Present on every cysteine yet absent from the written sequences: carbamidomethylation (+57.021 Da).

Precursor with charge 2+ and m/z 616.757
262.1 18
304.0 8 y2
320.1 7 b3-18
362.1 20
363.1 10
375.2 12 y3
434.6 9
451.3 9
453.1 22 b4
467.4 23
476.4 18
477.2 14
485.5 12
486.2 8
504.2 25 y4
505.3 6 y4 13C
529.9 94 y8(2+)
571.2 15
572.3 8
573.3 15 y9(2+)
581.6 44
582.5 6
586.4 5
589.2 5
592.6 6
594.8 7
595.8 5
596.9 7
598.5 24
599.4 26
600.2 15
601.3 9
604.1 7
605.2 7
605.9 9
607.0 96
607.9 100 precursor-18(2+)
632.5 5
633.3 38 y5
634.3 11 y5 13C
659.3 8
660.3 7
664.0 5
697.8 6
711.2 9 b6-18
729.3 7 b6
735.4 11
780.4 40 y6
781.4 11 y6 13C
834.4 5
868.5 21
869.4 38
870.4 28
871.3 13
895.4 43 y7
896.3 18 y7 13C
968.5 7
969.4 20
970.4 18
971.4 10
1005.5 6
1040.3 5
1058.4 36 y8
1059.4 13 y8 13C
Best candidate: SSYDFEEAER (firm)
Mods: none; Formula: C52H73N13O22; Bonds covered: 8 of 9; Observed mass: 1231.499 Da; Order not fixed by the main ion series: E9-R10

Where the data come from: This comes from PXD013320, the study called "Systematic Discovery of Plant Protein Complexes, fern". The sample comes from Ceratopteris richardii. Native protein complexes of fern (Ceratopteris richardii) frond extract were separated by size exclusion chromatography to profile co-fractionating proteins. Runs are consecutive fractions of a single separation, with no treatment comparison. Conditions of this sample: run type: fraction series; material: frond extract; extract: native extract, size exclusion chromatography. Proteins were subjected to digestion with trypsin. What were the spectra measured on? Orbitrap Fusion. Fragment m/z values are accurate only to about 0.5.